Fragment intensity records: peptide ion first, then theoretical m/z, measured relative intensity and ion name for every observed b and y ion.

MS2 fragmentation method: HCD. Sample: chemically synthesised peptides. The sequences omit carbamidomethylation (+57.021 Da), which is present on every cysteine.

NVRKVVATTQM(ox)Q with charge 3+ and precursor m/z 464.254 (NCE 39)
147.0764:100 y1;
214.1186:19 b2;
294.1118:24 y2;
299.1952:26 b5^2+;
348.7294:11 b6^2+;
370.2197:16 b3;
384.2480:6 b7^2+;
434.7718:9 b8^2+;
485.2956:13 b9^2+;
498.3147:53 b4;
549.3250:6 b10^2+;
597.3831:34 b5;
696.4515:20 b6;
767.4886:19 b7;
868.5363:7 b8;
969.5840:4 b9

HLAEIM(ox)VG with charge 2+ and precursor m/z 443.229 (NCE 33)
175.1077:22 y2;
251.1503:28 b2;
322.1431:2 y3;
322.1874:8 b3;
356.1783:4 b6^2+;
451.2299:64 b4;
564.3140:100 b5;
711.3494:22 b6

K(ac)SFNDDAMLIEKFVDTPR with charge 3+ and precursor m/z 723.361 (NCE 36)
175.1190:12 y1;
258.1448:29 b2;
272.1717:22 y2;
373.2194:86 y3;
405.2133:12 b3;
431.7427:9 y7^2+;
488.2463:20 y4;
587.3148:29 y5;
734.3832:81 y6;
767.9003:9 y13^2+;
820.3472:7 b7;
862.4781:62 y7;
991.5208:100 y8;
999.4855:11 y17^2+;
1104.6047:79 y9;
1217.6888:62 y10;
1348.7294:31 y11;
1419.7665:7 y12

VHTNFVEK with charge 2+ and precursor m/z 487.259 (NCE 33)
147.1128:63 y1;
237.1346:100 b2;
276.1554:32 y2;
300.1505:17 b5^2+;
338.1823:9 b3;
375.2238:9 y3;
437.7245:97 y7^2+;
522.2922:13 y4;
599.2936:50 b5;
636.3351:21 y5;
698.3621:5 b6;
737.3828:100 y6;
874.4418:14 y7

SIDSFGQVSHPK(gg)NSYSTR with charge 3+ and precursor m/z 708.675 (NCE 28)
175.1190:1 y1;
201.1234:16 b2;
316.1503:8 b3;
403.1823:4 b4;
533.7675:6 y8^2+;
602.2969:5 y9^2+;
613.2940:2 y5;
645.8129:10 y10^2+;
695.3471:10 y11^2+;
699.3441:2 b12^2+;
727.3369:3 y6;
759.3764:6 y12^2+;
787.8871:54 y13^2+;
861.4213:26 y14^2+;
904.9374:31 y15^2+;
962.4508:100 y16^2+;
1018.9929:1 y17^2+;
1066.5276:22 y8;
1203.5865:3 y9;
1290.6185:5 y10;
1389.6870:1 y11

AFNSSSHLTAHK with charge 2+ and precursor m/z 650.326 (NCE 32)
147.1128:37 y1;
219.1128:79 b2;
284.1717:44 y2;
333.1557:28 b3;
353.7034:5 y6^2+;
355.2088:23 y3;
397.2194:5 y7^2+;
420.1878:12 b4;
440.7354:9 y8^2+;
456.2565:51 y4;
484.2514:30 y9^2+;
541.2729:100 y10^2+;
569.3406:35 y5;
577.2729:14 b11^2+;
614.8071:51 y11^2+;
706.3995:40 y6;
731.3107:23 b7;
793.4315:49 y7;
844.3948:26 b8;
880.4636:63 y8;
945.4424:23 b9;
967.4955:77 y9;
1016.4796:33 b10;
1081.5385:88 y10;
1153.5385:14 b11

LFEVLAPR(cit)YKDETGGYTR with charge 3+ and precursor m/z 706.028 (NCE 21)
261.1598:43 b2;
390.2024:27 b3;
489.2708:25 b4;
496.2514:2 y4;
513.7462:3 y9^2+;
553.2729:6 y5;
595.2778:2 y10^2+;
602.3548:18 b5;
654.3206:5 y6;
667.3611:1 b11^2+;
673.3920:17 b6;
673.8204:1 y11^2+;
722.3468:75 y12^2+;
731.8824:3 b12^2+;
757.8654:77 y13^2+;
782.4063:5 b13^2+;
783.3632:1 y7;
810.9171:1 b14^2+;
814.4073:85 y14^2+;
863.9416:45 y15^2+;
898.3901:2 y8;
928.4629:100 y16^2+;
1001.9971:7 y17^2+

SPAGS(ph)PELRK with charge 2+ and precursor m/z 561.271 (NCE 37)
147.1128:22 y1;
185.0921:71 b2;
256.1292:28 b3;
303.2139:8 y2;
313.1506:9 b4;
321.7003:11 y5^2+;
416.2980:29 y3;
517.7551:18 y9^2+;
642.3933:100 y5;
866.4131:8 y7;
937.4503:20 y8

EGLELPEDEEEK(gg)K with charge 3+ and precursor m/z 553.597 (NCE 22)
187.0713:1 b2;
300.1554:1 b3;
389.2507:1 y2;
429.1980:2 b4;
446.2064:2 y6^2+;
510.7276:1 y7^2+;
518.2933:2 y3;
542.2820:4 b5;
559.2540:100 y8^2+;
615.7961:33 y9^2+;
647.3359:3 y4;
680.3174:9 y10^2+;
736.8594:2 y11^2+;
765.3701:1 y12^2+;
776.3785:2 y5;
891.4054:3 y6;
1117.5007:2 y8

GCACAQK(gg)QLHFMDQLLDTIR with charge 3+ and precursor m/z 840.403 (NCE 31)
175.1190:24 y1;
218.0594:64 b2;
289.0965:25 b3;
389.2507:37 y3;
449.1272:12 b4;
617.3617:19 y5;
634.7848:7 b10^2+;
694.8532:26 y11^2+;
730.4457:13 y6;
815.4245:27 y13^2+;
858.5043:28 y7;
936.4935:71 y14^2+;
973.5313:31 y8;
1000.5228:43 y15^2+;
1036.0413:100 y16^2+;
1104.5718:48 y9;
1116.0566:66 y17^2+;
1151.5752:67 y18^2+;
1251.6401:44 y10;
1388.6991:14 y11

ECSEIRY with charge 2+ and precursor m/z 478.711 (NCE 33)
182.0812:43 y1;
290.0805:7 b2;
338.1823:37 y2;
377.1125:1 b3;
414.1895:4 y6^2+;
451.2664:59 y3;
580.3090:25 y4;
667.3409:100 y5;
827.3716:7 y6

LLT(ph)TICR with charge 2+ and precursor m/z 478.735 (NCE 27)
175.1190:8 y1;
227.1754:100 b2;
275.1443:7 y4^2+;
335.1496:33 y2;
408.1894:15 b3;
422.1934:24 y6^2+;
448.2337:58 y3;
549.2814:85 y4;
730.2953:60 y5;
843.3794:20 y6

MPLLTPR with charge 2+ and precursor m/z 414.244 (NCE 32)
175.1190:7 y1;
229.1005:8 b2;
272.1717:13 y2;
342.1846:21 b3;
348.7238:100 y6^2+;
373.2194:32 y3;
486.3035:96 y4;
599.3875:75 y5;
696.4403:68 y6